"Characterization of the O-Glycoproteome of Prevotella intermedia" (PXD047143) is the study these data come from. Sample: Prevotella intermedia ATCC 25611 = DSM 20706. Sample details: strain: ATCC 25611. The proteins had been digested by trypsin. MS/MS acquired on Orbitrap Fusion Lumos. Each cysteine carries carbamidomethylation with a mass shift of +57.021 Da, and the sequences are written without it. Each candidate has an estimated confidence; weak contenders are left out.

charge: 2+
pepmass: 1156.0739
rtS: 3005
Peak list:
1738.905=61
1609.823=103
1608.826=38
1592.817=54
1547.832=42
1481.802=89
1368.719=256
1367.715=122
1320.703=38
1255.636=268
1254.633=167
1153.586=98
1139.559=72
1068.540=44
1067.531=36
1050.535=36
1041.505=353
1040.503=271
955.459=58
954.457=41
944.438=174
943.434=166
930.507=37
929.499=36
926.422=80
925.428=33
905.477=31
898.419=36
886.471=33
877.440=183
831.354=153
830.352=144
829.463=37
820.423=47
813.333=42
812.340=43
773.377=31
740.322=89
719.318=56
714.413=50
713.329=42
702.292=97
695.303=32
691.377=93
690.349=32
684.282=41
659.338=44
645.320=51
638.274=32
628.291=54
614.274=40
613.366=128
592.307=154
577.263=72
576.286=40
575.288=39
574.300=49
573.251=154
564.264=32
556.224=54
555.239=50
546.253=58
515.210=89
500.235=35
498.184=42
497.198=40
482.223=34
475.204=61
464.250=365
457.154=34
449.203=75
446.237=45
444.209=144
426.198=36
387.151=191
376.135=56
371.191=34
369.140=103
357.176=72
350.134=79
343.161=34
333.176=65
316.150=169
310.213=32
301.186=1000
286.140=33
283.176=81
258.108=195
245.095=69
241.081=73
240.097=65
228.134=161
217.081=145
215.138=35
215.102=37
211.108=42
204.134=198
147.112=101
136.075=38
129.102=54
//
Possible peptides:
1) TDVQEEQILTIYGEVQYPGK as its M+1 isotope, 60%
Annotation: 147.11 = y1 | 204.13 = y2 | 301.19 = y3 | 464.25 = y4 | 592.31 = y5 | 691.38 = y6 | 820.42 = y7 | 877.44 = y8 | 1040.50 = y9 | 1153.59 = y10 | 1254.63 = y11 | 1367.72 = y12 | 217.08 = b2 | 316.15 = b3 | 444.21 = b4 | 573.25 = b5 | 702.29 = b6 | 830.35 = b7 | 943.43 = b8 | 129.10 = y1-H2O | 283.18 = y3-H2O | 446.24 = y4-H2O | 426.20 = b4-H2O | 555.24 = b5-H2O | 556.22 = b5-NH3 | 684.28 = b6-H2O | 812.34 = b7-H2O | 925.43 = b8-H2O | 1139.56 = b10-H2O | 215.10 = int(DV) | 215.14 = int(LT) | 228.13 = int(VQ) | 240.10 = int(QE-H2O) | 258.11 = int(QE) | 286.14 = int(GEV) | 343.16 = int(DVQ) | 350.13 = int(YGE) | 357.18 = int(VQE) | 369.14 = int(QEE-H2O) | 371.19 = int(EQI) | 387.15 = int(QEE) | 449.20 = int(YGEV) | 500.24 = int(EEQI) | 515.21 = int(QEEQ) | 136.08 = immonium Y | 831.35 = b7 13C | 944.44 = b8 13C | 1041.51 = y9 13C | 1255.64 = y11 13C | 1368.72 = y12 13C